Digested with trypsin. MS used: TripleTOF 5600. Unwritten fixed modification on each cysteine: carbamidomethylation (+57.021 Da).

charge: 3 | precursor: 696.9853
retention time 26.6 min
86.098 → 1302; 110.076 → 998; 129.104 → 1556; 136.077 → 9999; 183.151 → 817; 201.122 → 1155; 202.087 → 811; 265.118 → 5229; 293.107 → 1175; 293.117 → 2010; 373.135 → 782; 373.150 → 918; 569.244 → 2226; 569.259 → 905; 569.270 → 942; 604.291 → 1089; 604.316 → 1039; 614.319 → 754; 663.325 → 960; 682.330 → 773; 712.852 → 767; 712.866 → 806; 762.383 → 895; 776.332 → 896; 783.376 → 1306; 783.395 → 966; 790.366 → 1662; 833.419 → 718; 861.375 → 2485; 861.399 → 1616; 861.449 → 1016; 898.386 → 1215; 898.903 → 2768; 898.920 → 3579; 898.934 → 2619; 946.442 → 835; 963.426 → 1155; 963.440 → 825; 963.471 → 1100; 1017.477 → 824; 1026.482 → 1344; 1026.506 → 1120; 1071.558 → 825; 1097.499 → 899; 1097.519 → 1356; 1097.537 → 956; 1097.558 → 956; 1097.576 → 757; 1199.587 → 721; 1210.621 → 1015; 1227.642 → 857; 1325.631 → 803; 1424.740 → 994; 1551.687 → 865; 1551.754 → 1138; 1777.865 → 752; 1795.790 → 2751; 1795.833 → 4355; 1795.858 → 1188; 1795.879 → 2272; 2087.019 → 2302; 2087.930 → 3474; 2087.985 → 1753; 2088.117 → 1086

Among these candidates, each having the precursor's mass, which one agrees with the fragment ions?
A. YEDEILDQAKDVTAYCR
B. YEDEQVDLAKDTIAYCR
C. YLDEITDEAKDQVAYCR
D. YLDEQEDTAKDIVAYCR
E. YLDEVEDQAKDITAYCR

Answer B: YEDEQVDLAKDTIAYCR.

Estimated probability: 99%
Labelled peaks: [(136.077, "Y immonium"), (265.118, "a(2)"), (898.934, "y(15)++"), (569.244, "y(4)"), (293.117, "b(2)"), (783.376, "y(6)"), (86.098, "L/I immonium"), (1026.506, "y(8)"), (1210.621, "y(10)"), (1424.740, "y(12)"), (663.325, "y(11)++"), (1097.537, "y(9)"), (963.440, "y(16)++"), (712.866, "y(12)++"), (1325.631, "y(11)"), (373.135, "internal DEQ"), (682.330, "y(5)")]